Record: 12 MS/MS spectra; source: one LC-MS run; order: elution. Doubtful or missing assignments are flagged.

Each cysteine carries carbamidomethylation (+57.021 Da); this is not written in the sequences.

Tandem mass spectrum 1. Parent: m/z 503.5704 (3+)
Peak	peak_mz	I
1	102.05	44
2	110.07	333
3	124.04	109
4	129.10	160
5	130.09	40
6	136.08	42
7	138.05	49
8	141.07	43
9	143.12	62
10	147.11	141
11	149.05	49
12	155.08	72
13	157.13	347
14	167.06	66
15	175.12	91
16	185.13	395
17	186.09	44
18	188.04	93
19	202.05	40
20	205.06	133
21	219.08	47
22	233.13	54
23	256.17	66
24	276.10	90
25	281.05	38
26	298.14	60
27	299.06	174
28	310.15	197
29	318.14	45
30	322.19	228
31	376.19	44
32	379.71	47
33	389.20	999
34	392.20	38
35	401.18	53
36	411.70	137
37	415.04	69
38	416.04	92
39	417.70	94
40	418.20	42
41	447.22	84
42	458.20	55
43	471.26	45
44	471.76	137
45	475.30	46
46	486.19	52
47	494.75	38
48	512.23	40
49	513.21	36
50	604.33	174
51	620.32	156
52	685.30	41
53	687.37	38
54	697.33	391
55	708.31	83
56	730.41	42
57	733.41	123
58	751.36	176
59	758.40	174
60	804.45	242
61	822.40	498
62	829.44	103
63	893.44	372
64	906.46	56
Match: ESVAVDSLN[Deamidated]GHDHK - doubtful
Annotated peaks:
102.05	a1
110.07	imm H
129.10	y1-H2O
130.09	y1-NH3
147.11	y1
298.14	b3-H2O
512.23	y9^2
708.31	y6

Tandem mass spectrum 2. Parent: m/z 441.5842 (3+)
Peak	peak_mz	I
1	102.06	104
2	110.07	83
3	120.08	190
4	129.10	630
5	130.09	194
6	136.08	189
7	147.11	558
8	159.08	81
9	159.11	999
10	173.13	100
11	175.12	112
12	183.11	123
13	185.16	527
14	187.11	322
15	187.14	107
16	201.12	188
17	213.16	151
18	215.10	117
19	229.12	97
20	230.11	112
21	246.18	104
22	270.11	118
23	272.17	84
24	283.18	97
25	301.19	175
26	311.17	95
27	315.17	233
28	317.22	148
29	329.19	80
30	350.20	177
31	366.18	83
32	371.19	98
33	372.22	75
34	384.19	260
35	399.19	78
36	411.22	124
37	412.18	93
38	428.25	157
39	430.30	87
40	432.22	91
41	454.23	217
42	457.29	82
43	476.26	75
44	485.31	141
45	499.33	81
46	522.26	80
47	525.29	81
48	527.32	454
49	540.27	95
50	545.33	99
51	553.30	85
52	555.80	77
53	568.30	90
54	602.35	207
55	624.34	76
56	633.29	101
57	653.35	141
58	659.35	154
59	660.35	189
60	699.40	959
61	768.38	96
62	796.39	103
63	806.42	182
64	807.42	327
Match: VLKGEN[Ammonia-loss]PGDIAVK - leaning
Annotated peaks:
102.06	imm E
129.10	y1-H2O
130.09	y1-NH3
147.11	y1
159.11	y3^2
185.16	a2
201.12	int. DI-CO
213.16	b2
229.12	int. DI
246.18	y2
270.11	int. PGD
315.17	int. KGE
317.22	y3
350.20	y7^2
412.18	int. KGEN[Ammonia-loss]
428.25	int. LKGE
430.30	y4
454.23	y9-H2O^2
499.33	a5
527.32	b5
545.33	y5
553.30	int. PGDIAV
555.80	y11^2
602.35	y6
624.34	b6
699.40	y7

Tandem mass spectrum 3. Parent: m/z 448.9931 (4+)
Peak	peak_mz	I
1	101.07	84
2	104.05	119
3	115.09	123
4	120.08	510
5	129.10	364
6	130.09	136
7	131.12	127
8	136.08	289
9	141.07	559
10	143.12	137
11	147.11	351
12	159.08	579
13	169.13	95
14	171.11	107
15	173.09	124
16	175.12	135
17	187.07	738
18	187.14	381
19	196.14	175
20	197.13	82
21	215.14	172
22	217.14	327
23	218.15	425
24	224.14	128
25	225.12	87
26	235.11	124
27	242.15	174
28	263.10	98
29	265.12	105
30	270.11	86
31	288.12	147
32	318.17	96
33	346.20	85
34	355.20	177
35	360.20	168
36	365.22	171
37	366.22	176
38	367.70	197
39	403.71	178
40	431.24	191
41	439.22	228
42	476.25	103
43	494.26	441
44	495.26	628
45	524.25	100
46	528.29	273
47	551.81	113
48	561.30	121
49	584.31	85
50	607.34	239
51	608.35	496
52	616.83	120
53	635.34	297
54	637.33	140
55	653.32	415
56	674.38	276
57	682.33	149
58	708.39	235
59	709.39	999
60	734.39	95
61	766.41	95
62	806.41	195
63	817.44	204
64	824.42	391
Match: TLKPDHAAVFSPPAAGGR with an M+1 precursor - fairly confident
Chemical formula: C80H126N24O23
Share of listed intensity explained: 13%
Cleavages seen: 6 of 17
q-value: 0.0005
Order taken from the database: T1-L2, K3-S11, A15-G17
Annotated peaks:
120.08	imm F
175.12	y1
187.14	a2
197.13	b2-H2O
215.14	b2
360.20	y4
431.24	y5
528.29	y6
584.31	b11^2

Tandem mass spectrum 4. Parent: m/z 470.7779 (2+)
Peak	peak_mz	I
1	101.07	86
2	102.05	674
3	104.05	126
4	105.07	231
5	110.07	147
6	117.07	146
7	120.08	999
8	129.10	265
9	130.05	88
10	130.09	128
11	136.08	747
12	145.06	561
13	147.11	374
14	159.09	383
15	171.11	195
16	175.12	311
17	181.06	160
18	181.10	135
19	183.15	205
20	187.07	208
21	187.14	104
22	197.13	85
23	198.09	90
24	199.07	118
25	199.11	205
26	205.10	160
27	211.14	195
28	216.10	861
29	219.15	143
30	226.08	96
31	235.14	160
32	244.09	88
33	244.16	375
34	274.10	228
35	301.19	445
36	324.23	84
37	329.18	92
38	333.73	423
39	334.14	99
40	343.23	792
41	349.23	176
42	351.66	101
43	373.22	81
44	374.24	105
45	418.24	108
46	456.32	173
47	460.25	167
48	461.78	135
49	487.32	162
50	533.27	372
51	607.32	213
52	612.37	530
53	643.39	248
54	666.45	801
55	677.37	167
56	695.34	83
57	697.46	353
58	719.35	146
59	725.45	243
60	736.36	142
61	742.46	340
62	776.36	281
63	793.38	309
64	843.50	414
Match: SGEPIIPVK with an M+1 precursor - fairly confident
Chemical formula: C43H74N10O13
Share of listed intensity explained: 28%
Cleavages seen: 5 of 8
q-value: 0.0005
Order taken from the database: S1-G2, P4-I5, P7-V8
Annotated peaks:
102.05	imm E
117.07	a2
129.10	y1-H2O
130.09	y1-NH3
145.06	b2
147.11	y1
274.10	b3
324.23	int. PII
333.73	y6^2
343.23	y3
456.32	y4
666.45	y6

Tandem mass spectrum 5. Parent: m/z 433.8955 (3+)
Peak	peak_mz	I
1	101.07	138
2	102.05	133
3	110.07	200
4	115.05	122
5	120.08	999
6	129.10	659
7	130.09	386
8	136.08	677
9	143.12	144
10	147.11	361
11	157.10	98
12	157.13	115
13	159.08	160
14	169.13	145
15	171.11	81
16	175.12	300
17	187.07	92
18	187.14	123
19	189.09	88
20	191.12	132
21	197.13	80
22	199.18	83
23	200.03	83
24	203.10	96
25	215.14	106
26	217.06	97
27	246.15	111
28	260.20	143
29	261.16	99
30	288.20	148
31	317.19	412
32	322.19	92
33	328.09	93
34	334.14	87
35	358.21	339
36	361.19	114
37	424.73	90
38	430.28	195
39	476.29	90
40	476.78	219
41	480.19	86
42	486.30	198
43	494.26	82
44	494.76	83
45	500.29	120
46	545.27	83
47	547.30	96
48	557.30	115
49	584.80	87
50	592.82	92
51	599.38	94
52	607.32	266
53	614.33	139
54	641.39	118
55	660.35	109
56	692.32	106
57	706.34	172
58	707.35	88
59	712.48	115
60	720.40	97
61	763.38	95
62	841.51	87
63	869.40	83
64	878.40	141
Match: KEYLGDYLAAR with an M+1 precursor - leaning
Annotated peaks:
102.05	imm E
136.08	imm Y
175.12	y1
246.15	y2
317.19	y3
430.28	y4
706.34	b6
869.40	b7

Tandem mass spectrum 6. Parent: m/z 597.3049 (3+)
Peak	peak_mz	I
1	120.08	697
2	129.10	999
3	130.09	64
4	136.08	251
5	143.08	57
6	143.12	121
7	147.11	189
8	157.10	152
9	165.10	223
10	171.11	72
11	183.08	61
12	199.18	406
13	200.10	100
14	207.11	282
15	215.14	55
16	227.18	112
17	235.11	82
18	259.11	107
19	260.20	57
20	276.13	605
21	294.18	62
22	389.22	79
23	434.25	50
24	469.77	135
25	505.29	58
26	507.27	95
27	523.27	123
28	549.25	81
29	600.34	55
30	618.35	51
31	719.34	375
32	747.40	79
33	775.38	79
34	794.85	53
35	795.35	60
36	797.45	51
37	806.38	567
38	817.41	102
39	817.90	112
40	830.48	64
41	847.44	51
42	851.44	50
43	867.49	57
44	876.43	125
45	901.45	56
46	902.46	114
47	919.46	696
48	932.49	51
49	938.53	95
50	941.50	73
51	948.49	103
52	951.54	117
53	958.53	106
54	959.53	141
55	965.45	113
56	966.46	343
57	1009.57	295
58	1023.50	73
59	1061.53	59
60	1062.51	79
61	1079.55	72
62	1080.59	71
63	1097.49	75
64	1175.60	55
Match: GVDSEKIEANFSN[Ammonia-loss]GVLK - doubtful
Annotated peaks:
120.08	imm F
129.10	a2
130.09	y1-NH3
147.11	y1
157.10	b2
260.20	y2
600.34	y6
747.40	y7
817.41	y15^2
817.90	y15^2 13C
932.49	y9
1061.53	y10

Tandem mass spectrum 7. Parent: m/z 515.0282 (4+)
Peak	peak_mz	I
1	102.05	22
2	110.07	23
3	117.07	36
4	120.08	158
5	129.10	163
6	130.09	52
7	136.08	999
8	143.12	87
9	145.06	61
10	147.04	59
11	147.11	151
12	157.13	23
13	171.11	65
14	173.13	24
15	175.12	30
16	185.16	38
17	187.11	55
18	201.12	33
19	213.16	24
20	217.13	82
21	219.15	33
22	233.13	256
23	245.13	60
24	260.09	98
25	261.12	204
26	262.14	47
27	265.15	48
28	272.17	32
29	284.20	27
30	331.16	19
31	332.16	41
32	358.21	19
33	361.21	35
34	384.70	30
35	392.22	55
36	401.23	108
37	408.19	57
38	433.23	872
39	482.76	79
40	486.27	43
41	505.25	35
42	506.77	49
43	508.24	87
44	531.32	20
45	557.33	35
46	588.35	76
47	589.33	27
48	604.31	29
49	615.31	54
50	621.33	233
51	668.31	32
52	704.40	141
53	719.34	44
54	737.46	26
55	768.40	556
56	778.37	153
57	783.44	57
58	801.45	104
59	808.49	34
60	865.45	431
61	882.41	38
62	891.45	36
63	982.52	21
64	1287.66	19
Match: SGDVGLIKPDIAIYETHTK - tentative; or SGDVGLIKPDLAIYETHTK - tentative
Mass alone cannot separate the I and L versions.
Annotated peaks (first sequence):
102.05	imm E
110.07	imm H
117.07	a2
129.10	y1-H2O
130.09	y1-NH3
136.08	imm Y
145.06	b2
147.11	y1
260.09	b3
284.20	int. GLI
482.76	b10-H2O^2
486.27	y4
615.31	y5
778.37	y6
891.45	y7
982.52	b10
1287.66	y11

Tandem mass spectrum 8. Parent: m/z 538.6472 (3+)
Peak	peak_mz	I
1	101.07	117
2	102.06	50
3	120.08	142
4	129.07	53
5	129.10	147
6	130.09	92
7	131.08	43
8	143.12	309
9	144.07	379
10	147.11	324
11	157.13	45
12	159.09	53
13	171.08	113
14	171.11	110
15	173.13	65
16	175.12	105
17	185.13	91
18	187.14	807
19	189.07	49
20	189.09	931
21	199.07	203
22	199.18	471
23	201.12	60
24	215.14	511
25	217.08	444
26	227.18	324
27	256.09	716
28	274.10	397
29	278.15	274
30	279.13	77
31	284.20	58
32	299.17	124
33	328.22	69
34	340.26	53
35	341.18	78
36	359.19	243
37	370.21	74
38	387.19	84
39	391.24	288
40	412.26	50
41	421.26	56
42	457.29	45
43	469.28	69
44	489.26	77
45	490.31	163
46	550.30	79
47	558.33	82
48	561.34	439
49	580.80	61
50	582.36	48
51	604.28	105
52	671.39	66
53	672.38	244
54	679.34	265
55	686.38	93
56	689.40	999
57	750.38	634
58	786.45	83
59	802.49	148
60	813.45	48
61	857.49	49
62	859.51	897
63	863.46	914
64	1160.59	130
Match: LLIISTDALDTPGKR with an M+1 precursor - fairly confident
Chemical formula: C71H125N19O23
Share of listed intensity explained: 10%
Cleavages seen: 8 of 14
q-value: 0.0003
Order taken from the database: S5-D7, L9-D10, P12-K14
Annotated peaks:
175.12	y1
199.18	a2
227.18	b2
340.26	b3
457.29	y4
558.33	y5
580.80	y11^2
786.45	y7
857.49	y8
1160.59	y11

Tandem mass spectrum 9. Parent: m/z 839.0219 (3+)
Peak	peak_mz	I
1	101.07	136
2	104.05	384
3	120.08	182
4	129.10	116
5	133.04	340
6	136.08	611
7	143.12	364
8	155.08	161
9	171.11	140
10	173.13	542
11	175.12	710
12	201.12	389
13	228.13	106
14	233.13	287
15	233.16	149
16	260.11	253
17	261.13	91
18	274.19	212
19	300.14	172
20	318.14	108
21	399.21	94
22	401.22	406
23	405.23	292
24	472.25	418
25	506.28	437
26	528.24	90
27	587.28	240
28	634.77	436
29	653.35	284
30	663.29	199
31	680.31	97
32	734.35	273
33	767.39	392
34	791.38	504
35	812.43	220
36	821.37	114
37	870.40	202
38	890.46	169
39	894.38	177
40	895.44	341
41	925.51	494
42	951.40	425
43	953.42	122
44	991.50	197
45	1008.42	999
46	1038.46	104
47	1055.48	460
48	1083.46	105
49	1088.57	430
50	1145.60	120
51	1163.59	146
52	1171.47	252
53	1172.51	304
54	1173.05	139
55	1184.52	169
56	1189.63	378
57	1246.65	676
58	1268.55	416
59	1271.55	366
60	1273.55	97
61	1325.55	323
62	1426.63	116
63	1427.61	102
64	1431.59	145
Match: SIMQGYTGNMCSECQNFTMVR with an M+1 precursor - confident
Chemical formula: C101H160N30O35S5
Share of listed intensity explained: 38%
Cleavages seen: 13 of 20
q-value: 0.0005
Order taken from the database: S1-I2, M3-Y6, T7-M10
Annotated peaks:
101.07	imm Q
104.05	imm M
120.08	imm F
133.04	imm C(cam)
136.08	imm Y
173.13	a2
175.12	y1
201.12	b2
274.19	y2
405.23	y3
506.28	y4
528.24	y8^2
653.35	y5
680.31	b6
767.39	y6
895.44	y7
1038.46	y8-NH3
1055.48	y8
1083.46	b10
1184.52	y9
1271.55	y10
1431.59	y11

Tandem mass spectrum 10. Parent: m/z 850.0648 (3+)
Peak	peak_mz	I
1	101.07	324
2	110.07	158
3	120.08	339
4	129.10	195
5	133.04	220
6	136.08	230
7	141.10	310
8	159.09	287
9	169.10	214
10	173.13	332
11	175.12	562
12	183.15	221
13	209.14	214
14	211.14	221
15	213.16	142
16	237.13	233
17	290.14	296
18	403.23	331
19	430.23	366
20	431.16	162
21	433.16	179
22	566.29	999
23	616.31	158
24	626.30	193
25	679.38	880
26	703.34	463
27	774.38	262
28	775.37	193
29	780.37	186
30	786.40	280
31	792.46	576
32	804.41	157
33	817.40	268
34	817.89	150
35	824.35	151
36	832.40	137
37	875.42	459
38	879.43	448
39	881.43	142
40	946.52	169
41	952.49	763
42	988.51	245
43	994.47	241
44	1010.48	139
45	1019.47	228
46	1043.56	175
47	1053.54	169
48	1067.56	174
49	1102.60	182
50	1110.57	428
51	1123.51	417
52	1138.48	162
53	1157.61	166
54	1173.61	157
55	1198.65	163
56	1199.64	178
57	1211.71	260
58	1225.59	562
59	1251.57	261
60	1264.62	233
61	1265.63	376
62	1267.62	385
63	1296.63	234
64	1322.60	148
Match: IWDDHLVDEQADGTCLLYIDR with an M+1 precursor - confident
Chemical formula: C111H167N29O38S
Share of listed intensity explained: 52%
Cleavages seen: 15 of 20
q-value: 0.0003
Order taken from the database: I1-L6
Annotated peaks:
101.07	imm Q
110.07	imm H
133.04	imm C(cam)
136.08	imm Y
159.09	imm W
175.12	y1
213.16	int. LV
290.14	y2
403.23	y3
566.29	y4
626.30	b10^2
679.38	y5
780.37	b6
792.46	y6
875.42	y15-H2O^2
879.43	b7
952.49	y7
994.47	b8
1053.54	y8
1110.57	y9
1123.51	b9
1225.59	y10
1251.57	b10
1296.63	y11
1322.60	b11

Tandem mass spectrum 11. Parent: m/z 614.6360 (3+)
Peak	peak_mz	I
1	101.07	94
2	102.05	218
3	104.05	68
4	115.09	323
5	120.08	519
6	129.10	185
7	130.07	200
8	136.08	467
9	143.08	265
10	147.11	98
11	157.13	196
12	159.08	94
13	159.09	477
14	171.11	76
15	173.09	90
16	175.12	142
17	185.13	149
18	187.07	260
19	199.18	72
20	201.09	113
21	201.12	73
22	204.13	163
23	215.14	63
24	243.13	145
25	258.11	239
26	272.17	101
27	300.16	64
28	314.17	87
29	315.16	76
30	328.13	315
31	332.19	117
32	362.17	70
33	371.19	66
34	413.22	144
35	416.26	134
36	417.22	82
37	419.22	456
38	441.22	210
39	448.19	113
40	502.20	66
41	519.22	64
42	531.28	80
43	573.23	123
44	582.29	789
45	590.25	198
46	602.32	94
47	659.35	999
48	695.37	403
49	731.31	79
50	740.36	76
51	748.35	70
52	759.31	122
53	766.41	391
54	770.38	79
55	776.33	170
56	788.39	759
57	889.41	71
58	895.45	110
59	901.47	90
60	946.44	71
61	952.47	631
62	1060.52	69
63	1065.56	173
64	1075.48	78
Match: AADANFWLGEALYSQGK with an M+1 precursor - confident
Chemical formula: C84H121N21O26
Share of listed intensity explained: 64%
Cleavages seen: 13 of 16
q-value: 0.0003
Order taken from the database: A4-F6
Annotated peaks:
101.07	imm Q
102.05	imm E
115.09	a2
120.08	imm F
129.10	y1-H2O
136.08	imm Y
143.08	b2
147.11	y1
157.13	int. AL-CO
159.08	int. AD-CO
159.09	imm W
171.11	int. LG
173.09	int. EA-CO
185.13	int. AL
187.07	int. AD
201.09	int. EA
204.13	y2
258.11	b3
300.16	int. LGE
315.16	y3-NH3
332.19	y3
371.19	int. LGEA
419.22	y4
573.23	b6-NH3
582.29	y5
590.25	b6
695.37	y6
759.31	b7-NH3
766.41	y7
776.33	b7
889.41	b8
895.45	y8
946.44	b9
952.47	y9
1065.56	y10
1075.48	b10

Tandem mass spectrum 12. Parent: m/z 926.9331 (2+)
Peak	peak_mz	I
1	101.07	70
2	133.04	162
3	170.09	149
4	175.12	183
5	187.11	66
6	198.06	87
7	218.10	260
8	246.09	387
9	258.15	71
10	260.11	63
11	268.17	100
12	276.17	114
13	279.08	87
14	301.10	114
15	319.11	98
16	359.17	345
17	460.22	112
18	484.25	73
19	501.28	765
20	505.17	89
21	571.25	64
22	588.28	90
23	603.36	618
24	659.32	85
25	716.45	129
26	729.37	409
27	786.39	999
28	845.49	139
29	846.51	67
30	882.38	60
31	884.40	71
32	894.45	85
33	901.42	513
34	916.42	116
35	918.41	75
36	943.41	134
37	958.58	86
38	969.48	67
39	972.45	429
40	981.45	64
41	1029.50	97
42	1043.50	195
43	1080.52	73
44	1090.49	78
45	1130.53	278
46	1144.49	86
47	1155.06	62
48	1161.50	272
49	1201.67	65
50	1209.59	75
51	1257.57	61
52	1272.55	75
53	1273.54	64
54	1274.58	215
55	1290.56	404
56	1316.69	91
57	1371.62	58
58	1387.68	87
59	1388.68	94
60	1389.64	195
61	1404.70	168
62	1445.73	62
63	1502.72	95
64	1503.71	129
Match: MM[Oxidation]QEDDQLEIPAFLR with an M+1 precursor - tentative; or M[Oxidation]MQEDDQLEIPAFLR with an M+1 precursor - doubtful
Too few site-determining ions to place the modification firmly.
Annotated peaks (first sequence):
101.07	imm Q
175.12	y1
279.08	b2
603.36	y5
716.45	y6
845.49	y7
958.58	y8
1201.67	y10
1316.69	y11
1445.73	y12

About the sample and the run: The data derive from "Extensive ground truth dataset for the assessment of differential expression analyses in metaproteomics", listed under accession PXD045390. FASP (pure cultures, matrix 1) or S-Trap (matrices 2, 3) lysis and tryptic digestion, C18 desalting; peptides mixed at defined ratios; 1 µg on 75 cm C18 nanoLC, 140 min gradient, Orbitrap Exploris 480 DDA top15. Digest: trypsin. Spectra from Orbitrap Exploris 480, fragmentation method HCD.